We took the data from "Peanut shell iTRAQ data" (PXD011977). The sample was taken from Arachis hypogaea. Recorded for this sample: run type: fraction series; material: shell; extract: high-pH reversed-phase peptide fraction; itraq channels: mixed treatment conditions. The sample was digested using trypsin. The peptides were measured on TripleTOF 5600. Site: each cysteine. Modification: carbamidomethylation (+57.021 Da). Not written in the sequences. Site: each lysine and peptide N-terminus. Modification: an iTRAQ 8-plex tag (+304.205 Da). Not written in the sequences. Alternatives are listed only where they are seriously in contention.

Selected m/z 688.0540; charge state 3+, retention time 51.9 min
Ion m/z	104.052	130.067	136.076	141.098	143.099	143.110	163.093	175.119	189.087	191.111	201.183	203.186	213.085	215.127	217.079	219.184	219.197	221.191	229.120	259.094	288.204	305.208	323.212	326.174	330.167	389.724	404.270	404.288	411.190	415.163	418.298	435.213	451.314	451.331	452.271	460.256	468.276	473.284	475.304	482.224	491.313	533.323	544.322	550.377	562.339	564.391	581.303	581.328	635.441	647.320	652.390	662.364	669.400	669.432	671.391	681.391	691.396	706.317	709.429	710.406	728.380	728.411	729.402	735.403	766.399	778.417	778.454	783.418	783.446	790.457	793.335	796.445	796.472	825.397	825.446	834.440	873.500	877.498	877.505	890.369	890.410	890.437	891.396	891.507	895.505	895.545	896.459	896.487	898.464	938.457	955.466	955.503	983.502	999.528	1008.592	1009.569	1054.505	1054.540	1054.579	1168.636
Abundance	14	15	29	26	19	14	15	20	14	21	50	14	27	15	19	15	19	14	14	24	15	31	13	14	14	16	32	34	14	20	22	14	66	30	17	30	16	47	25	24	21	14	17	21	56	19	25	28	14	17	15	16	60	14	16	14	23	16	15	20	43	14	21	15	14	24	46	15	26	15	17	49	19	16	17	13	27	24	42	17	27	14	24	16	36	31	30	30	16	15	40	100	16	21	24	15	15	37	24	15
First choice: VSAFSVLVGDNPVANLR (99%)
Chemical formula: C85[13C]7H152N25[15N]O27
Precursor error: -6.0 ppm
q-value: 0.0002
Annotated peaks: y1 = 175.119; y2 = 288.204; b1 = 404.288; y4 = 473.284; b2 = 491.313; y6-NH3 = 652.390; y6 = 669.400; b4-H2O = 691.396; b4 = 709.429; b5-H2O = 778.454; y7 = 783.446; b5 = 796.445; b6-H2O = 877.505; b6 = 895.505; y8 = 898.464; y9-NH3 = 938.457; y9 = 955.503; b7 = 1008.592; y10 = 1054.579